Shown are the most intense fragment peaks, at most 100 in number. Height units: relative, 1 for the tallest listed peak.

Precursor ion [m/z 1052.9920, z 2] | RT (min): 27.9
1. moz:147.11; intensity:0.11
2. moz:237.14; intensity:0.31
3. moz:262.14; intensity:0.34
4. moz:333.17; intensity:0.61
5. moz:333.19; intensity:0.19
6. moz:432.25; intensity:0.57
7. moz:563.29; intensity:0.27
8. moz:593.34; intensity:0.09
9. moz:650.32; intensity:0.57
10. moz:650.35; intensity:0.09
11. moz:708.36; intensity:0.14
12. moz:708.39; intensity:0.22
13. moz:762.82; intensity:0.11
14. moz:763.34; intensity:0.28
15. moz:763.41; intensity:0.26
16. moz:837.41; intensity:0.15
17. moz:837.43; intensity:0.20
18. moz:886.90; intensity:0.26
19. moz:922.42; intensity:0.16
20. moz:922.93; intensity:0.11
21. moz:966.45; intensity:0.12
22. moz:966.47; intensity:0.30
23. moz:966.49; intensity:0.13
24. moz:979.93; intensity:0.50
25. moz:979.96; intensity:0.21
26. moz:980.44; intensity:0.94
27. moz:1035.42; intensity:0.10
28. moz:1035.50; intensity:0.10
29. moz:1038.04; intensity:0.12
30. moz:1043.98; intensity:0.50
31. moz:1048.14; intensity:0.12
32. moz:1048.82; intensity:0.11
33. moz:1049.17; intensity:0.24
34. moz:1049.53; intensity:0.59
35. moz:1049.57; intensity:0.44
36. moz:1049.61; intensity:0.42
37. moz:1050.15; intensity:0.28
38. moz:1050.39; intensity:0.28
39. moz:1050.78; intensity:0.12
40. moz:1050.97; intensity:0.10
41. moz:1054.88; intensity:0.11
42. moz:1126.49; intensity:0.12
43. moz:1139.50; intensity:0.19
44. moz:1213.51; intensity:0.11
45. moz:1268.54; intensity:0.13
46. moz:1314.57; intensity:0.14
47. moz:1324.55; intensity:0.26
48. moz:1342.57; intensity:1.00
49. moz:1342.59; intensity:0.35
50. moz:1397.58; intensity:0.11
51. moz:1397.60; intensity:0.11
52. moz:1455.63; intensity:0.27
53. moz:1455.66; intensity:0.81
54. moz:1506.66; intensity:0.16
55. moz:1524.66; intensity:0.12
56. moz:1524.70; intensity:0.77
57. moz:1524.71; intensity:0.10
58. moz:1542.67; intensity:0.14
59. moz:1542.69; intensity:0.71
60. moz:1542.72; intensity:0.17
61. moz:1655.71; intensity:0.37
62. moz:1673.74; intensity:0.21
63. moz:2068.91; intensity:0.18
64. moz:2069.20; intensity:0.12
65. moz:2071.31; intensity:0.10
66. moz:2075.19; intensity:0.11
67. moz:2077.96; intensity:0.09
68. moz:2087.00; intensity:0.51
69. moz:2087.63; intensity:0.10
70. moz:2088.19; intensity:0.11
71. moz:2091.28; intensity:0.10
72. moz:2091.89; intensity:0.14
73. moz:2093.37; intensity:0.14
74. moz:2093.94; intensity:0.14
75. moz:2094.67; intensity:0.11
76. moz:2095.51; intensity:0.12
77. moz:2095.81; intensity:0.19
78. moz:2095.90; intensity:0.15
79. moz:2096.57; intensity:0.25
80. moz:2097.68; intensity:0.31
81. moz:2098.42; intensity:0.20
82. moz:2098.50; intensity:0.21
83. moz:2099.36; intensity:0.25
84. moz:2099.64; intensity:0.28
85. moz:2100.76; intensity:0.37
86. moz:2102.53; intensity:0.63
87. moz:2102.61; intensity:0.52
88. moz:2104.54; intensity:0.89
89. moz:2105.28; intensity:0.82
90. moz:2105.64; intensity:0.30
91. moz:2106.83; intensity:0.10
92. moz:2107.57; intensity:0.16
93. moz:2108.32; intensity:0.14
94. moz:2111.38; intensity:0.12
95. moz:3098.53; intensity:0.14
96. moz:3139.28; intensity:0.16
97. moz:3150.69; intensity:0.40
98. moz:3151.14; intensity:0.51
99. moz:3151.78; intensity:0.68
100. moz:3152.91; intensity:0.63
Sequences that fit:
1. VHTVRDEEC[Carbamidomethyl]SELSMVADK | high
Formula: C85H141N25O33S2; Explained intensity: 39%; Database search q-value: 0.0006; Precursor neutral mass: 2103.969 Da; Order not shown by the fragments: V1-H2, T3-R5
Ion assignments:
147.11 → y1
262.14 → y2
333.17 → y3
432.25 → y4
563.29 → y5
650.32 → y6
763.41 → y7
1139.50 → y10
1268.54 → y11
1397.60 → y12
237.14 → b2
593.34 → b5
708.39 → b6
837.43 → b7
966.47 → b8
1126.49 → b9
1213.51 → b10
1342.57 → b11
1455.66 → b12
1542.69 → b13
1673.74 → b14
886.90 → b15++
922.42 → b16++
979.93 → b17++
1324.55 → b11-H2O
1524.66 → b13-H2O
763.34 → b13-NH3++
1655.71 → b14-H2O
1314.57 → a11
1043.98 → prec-H2O++
980.44 → b17++ 13C

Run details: The sample originates from Mus musculus. The study identifies urinary proteins that rise when proximal tubular endocytic uptake via megalin is lost. Urine from conditional megalin knockout mice was compared with control mice, and urine from cilastatin-treated C57BL/6J mice with vehicle-treated mice, with four mice per group and two injections per sample. Proteolysis was carried out with trypsin. The instrument in this experiment was TripleTOF 5600.